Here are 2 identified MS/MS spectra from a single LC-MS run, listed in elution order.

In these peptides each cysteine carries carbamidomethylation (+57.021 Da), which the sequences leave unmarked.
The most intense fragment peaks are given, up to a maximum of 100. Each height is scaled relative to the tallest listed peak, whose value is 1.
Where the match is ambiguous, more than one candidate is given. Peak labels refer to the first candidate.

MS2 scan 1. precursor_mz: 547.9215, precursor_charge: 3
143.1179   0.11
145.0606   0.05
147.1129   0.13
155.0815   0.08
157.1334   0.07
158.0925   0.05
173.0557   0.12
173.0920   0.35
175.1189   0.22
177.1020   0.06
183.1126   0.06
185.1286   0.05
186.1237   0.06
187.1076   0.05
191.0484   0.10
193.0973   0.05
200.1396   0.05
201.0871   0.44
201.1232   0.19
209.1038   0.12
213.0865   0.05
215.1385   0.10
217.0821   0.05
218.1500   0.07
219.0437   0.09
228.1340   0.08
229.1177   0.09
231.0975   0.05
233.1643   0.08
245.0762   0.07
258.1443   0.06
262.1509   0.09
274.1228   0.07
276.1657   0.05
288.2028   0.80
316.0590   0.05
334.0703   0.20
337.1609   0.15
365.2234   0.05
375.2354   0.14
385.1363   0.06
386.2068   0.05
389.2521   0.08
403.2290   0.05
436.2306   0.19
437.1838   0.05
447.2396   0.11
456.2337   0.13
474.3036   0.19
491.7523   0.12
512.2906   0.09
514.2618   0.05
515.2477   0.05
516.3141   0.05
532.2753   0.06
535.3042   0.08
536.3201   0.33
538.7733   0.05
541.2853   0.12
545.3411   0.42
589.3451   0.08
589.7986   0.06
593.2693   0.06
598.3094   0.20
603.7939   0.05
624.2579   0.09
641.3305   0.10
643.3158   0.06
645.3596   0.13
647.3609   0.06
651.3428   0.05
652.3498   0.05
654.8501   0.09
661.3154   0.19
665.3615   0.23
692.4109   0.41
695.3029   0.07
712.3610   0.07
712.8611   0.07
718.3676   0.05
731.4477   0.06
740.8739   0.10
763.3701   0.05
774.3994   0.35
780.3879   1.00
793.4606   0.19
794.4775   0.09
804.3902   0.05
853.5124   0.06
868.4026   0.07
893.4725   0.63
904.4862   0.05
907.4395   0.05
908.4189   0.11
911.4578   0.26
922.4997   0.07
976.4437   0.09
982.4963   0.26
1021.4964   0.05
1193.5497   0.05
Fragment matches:
288.2028 y2
774.3994 y6
982.4963 y8
911.4578 y7
175.1189 y1
598.3094 y10 2+
456.2337 y7 2+
645.3596 y5
491.7523 y8 2+
541.2853 y9 2+
740.8739 y13 2+
654.8501 y11 2+
712.8611 y12 2+ isotope
712.3610 y12 2+
532.2753 y9-H2O 2+
589.7986 y10-NH3 2+
386.2068 y3-NH3
403.2290 y3
516.3141 y4
158.0925 y1-NH3
Candidate peptides:
* CGDLNVAHEEIDLR isolated at M+1 (0.85)
* CGDLN[Deamidated]VAHEEIDLR (0.05)
A deamidated peptide is hard to tell from a heavier isotope of the unmodified one.
Chemical formula: C67H109N21O25S
Share of listed intensity explained: 25%

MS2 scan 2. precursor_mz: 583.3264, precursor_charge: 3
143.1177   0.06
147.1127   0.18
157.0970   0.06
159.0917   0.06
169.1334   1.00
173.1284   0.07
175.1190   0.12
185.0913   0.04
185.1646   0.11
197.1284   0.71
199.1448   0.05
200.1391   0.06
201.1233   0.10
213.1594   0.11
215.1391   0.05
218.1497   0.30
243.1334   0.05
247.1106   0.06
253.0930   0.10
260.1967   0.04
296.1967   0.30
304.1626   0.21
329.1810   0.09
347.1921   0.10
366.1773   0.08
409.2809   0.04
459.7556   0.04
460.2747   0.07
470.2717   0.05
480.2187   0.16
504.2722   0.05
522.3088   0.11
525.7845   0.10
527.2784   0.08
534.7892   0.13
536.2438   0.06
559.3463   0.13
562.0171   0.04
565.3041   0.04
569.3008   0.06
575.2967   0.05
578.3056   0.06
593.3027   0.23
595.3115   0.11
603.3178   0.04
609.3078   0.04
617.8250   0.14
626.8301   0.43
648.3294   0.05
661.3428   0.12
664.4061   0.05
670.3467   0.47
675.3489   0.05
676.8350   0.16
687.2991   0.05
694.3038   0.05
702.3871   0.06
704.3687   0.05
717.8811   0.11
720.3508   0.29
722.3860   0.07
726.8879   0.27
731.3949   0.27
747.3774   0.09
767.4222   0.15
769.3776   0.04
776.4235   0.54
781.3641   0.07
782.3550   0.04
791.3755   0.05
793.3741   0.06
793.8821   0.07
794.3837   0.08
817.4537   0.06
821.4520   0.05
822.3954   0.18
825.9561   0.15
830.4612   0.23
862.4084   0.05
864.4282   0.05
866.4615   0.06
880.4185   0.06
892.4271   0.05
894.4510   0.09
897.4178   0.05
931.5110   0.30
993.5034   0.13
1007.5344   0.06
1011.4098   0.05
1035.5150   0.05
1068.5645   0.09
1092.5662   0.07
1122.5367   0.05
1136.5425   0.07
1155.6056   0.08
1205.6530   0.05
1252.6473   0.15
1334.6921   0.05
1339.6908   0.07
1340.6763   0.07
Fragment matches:
169.1334 a2
197.1284 b2
776.4235 y15 2+
670.3467 y13 2+
626.8301 y12 2+
218.1497 y2
296.1967 b3
931.5110 y9
731.3949 y7
726.8879 y14 2+
830.4612 y8
147.1127 y1
825.9561 y16 2+
1252.6473 y12
767.4222 y15-H2O 2+
617.8250 y12-H2O 2+
534.7892 y10 2+
559.3463 y5
661.3428 y13-H2O 2+
717.8811 y14-H2O 2+
595.3115 b12 2+
185.1646 internal-VL-CO
213.1594 internal-VL
347.1921 y3
201.1233 y2-NH3
525.7845 y10-H2O 2+
1068.5645 y10
329.1810 y3-H2O
1155.6056 y11
460.2747 y4
1339.6908 y13
569.3008 y11-H2O 2+
157.0970 internal-VG
578.3056 y11 2+
817.4537 b8
200.1391 y2-H2O
243.1334 internal-LE
199.1448 internal-VV
215.1391 internal-LE-CO
459.7556 b9 2+
409.2809 b4
185.0913 internal-SP
Candidate peptides:
* PVVLSPSHTVGDVLEAK (0.99)
Chemical formula: C78H130N20O25
Share of listed intensity explained: 63%

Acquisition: The sample was taken from Homo sapiens. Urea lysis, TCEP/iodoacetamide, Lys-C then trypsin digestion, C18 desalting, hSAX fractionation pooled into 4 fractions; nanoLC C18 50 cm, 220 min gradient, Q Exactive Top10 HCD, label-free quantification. Conditions of this sample: strain: NB4; material: cells; medium: RPMI-1640; method: label-free nanoLC-MS/MS, Q Exactive, Top10 HCD. Fragmentation = HCD.